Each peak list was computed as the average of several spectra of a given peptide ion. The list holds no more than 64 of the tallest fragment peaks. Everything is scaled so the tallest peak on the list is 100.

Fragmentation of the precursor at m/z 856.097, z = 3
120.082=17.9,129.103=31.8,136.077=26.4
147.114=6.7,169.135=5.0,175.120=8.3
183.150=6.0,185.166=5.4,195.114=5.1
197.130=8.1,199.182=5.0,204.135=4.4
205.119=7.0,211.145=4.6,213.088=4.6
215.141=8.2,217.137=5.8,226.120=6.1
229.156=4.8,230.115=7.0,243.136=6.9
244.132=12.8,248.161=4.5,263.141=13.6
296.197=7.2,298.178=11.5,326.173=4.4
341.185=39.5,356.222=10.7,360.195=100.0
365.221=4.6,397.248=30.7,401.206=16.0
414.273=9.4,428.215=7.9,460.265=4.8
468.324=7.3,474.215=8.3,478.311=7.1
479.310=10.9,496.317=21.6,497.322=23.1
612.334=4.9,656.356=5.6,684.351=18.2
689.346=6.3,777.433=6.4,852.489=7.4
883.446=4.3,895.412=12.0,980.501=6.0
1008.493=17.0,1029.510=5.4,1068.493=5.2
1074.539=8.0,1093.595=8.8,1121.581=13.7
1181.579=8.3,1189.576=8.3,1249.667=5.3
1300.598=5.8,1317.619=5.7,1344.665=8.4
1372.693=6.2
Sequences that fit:
1) GANRDFSFIIKQN[Deamidated]GMFSFSGLTK	90%
Modified residues: deamidation on N13
Molecular formula: C116H176N30O34S
Calculated mass: 2565.2686 Da
Matched intensity: 21%
Annotation: imm(F) = 120.08, y1-H2O = 129.10, y1 = 147.11, y2 = 248.16, b8 = 895.41, a9 = 980.50, b9 = 1008.49, y10 = 1074.54, a10 = 1093.60, b10 = 1121.58, y11 = 1189.58, b11 = 1249.67, y12-NH3 = 1300.60, y12 = 1317.62

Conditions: Sample organism: Escherichia coli. Fragmentation was carried out by HCD.